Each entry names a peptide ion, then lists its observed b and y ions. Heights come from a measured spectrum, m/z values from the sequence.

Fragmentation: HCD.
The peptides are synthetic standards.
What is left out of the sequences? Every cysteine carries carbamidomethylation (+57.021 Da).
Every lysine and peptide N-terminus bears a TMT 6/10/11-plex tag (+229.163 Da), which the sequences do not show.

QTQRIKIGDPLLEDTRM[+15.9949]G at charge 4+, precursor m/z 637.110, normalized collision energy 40
358.229	2	b1
372.222	2	b4++
459.276	1	b2
461.966	2	b8+++
480.223	7	y4
500.308	100	b9+++
532.659	5	b10+++
570.354	7	b11+++
595.250	2	y5
608.049	3	b12+++
651.063	2	b13+++
689.405	6	b14+++
692.445	1	b8++
724.293	2	y6
749.959	10	b9++
798.485	1	b10++
837.377	2	y7
855.027	2	b11++
1047.514	2	y9

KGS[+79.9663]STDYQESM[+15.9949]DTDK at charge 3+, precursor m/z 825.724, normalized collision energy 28
294.218	5	b1++
376.276	43	y1
406.228	17	b3++
500.267	8	b5++
557.781	100	b6++
592.350	36	y3
599.777	6	y8++
639.313	22	b7++
681.308	4	y9++
703.342	50	b8++
707.377	26	y4
767.863	59	b9++
811.379	17	b10++
854.413	10	y5
884.897	6	b11++
941.445	25	y6
942.410	27	b12++
1050.448	13	b14++
1070.487	15	y7
1198.546	5	y8
1361.609	10	y9

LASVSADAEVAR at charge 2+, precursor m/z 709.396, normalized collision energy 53
175.119	100	y1
246.156	14	y2
343.254	55	b1
345.224	26	y3
414.291	40	b2
474.267	4	y4
501.323	58	b3
545.304	33	y5
600.392	21	b4
660.331	2	y6
687.424	15	b5
758.461	3	b6
873.488	22	b7
944.525	2	b8

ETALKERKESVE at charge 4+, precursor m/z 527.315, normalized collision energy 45
148.060	47	y1
247.129	12	y2
359.213	16	b1
429.599	9	b7+++
460.260	74	b2
488.293	11	y8+++
488.785	32	y6++
501.323	60	b5++
525.987	6	y9+++
531.298	100	b3
549.666	43	y10+++
565.845	38	b6++
583.349	10	y11+++
591.699	15	b9+++
620.710	8	b10+++
643.895	14	b7++
644.382	52	b4
731.935	5	y8++
820.461	19	y5

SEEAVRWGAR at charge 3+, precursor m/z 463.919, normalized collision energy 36
175.119	49	y1
246.156	3	y2
303.178	28	y3
317.202	11	b1
323.183	4	y5++
372.717	5	y6++
408.235	49	y7++
446.245	51	b2
451.251	29	b6++
472.757	36	y8++
489.257	82	y4
537.278	11	y9++
544.290	3	b7++
572.801	35	b8++
575.287	100	b3
608.320	48	b9++
646.325	95	b4
745.393	16	b5
815.464	1	y7

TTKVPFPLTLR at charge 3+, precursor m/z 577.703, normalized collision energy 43
175.119	91	y1
288.203	7	y2
331.218	11	b1
389.251	8	y3
395.265	47	b3++
432.266	7	b2
444.800	70	b4++
493.326	6	b5++
566.860	100	b6++
599.388	37	y5
615.387	9	b7++
671.929	12	b8++
700.945	17	y10++
746.456	9	y6
843.509	84	y7
942.577	16	y8

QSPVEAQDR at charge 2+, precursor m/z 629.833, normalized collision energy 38
175.119	100	y1
290.146	8	y2
358.229	64	b1
445.261	46	b2
489.242	45	y4
641.382	35	b4
770.425	44	b5
814.405	49	y7
841.462	17	b6
901.437	36	y8
969.520	14	b7
1084.547	30	b8

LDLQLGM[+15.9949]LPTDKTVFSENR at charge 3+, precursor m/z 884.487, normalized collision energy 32
175.119	14	y1
289.162	36	y2
343.254	14	b1
458.281	43	b2
571.365	7	b3
605.343	100	y8++
662.857	7	y9++
699.424	21	b4
761.907	43	y11++
812.508	14	b5
818.449	7	y12++
869.529	14	b6
920.477	7	y14++
1016.565	7	b7
1097.591	14	y17++

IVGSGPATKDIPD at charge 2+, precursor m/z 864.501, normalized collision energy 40
231.098	11	y2
343.254	63	b1
442.323	25	b2
499.344	13	b3
586.376	13	b4
635.400	7	b9++
643.398	12	b5
692.914	100	b10++
740.450	2	b6
749.456	6	b11++
811.488	7	b7
816.466	5	y5
912.535	6	b8
917.514	3	y6
1085.604	2	y8
1142.625	3	y9
1286.679	3	y11
1384.820	2	b10
1385.747	3	y12